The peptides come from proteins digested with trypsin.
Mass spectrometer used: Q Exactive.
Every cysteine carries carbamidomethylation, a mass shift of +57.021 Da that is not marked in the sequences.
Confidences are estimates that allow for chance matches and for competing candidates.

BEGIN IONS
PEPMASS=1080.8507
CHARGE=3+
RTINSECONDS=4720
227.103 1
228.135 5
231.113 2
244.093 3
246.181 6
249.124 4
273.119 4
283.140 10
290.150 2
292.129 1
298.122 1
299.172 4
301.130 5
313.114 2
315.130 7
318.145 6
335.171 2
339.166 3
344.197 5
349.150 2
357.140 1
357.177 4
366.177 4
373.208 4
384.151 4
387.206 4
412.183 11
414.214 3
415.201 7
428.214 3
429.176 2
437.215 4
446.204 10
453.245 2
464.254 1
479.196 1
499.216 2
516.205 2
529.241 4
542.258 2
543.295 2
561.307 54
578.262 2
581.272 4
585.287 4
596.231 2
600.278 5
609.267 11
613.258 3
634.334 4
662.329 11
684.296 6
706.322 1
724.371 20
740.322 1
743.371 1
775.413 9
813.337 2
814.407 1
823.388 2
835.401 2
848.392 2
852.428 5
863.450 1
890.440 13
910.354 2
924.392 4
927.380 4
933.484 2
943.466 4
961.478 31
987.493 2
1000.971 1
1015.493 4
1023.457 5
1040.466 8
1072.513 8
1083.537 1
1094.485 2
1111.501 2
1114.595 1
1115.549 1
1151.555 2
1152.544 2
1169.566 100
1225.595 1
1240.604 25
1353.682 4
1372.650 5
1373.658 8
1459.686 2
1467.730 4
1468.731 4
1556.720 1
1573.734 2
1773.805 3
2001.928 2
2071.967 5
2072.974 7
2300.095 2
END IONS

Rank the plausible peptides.
FTIYHIDAPGQESNAENLAPGYQYPSMVK
Match confidence: secure

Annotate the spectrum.
246.181 = y2, 464.254 = y4, 561.307 = y5, 724.371 = y6, 852.428 = y7, 1015.493 = y8, 1072.513 = y9, 1169.566 = y10, 585.287 = y10 2+, 1240.604 = y11, 1353.682 = y12, 1467.730 = y13, 249.124 = b2, 662.329 = b5, 775.413 = b6, 890.440 = b7, 961.478 = b8, 1115.549 = b10, 1372.650 = b12, 1459.686 = b13, 1573.734 = b14, 1773.805 = b16, 1000.971 = b18 2+, 2071.967 = b19, 543.295 = y5-H2O, 835.401 = y7-NH3, 1151.555 = y10-H2O, 1152.544 = y10-NH3, 231.113 = b2-H2O, 344.197 = b3-H2O, 943.466 = b8-H2O, 1225.595 = b11-H2O, 634.334 = a5, 933.484 = a8, 228.135 = NL internal, 244.093 = EN internal, 273.119 = SNA internal, 283.140 = PGQ internal, 292.129 = YQ internal, 299.172 = NLA internal, 301.130 = YH internal, 315.130 = GQE internal, 318.145 = PGY internal, 339.166 = ENL-H2O internal, 349.150 = GYQ internal, 357.177 = ENL internal, 366.177 = HID internal, 412.183 = PGQE internal, 414.214 = IYH internal, 415.201 = PSMV internal, 428.214 = AENL internal, 429.176 = NAEN internal, 437.215 = HIDA internal, 446.204 = PGYQ internal, 479.196 = YPSM internal, 499.216 = PGQES internal, 529.241 = YHID internal, 609.267 = PGYQY internal, 613.258 = PGQESN internal, 706.322 = PGYQYP internal, 1373.658 = b12 M+1, 1468.731 = y13 M+1, 2072.974 = b19 M+1

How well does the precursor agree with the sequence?
Using the theoretical m/z of 1080.8484, one obtains an error of +2.1 ppm.

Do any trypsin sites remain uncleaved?
Count: 0.

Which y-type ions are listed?
y2, y4, y5, y6, y7, y8, y9, y10, y11, y12 and y13.

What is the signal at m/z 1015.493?
m/z 1015.493, ion y8, the last 8 residues (YQYPSMVK), charge 1+.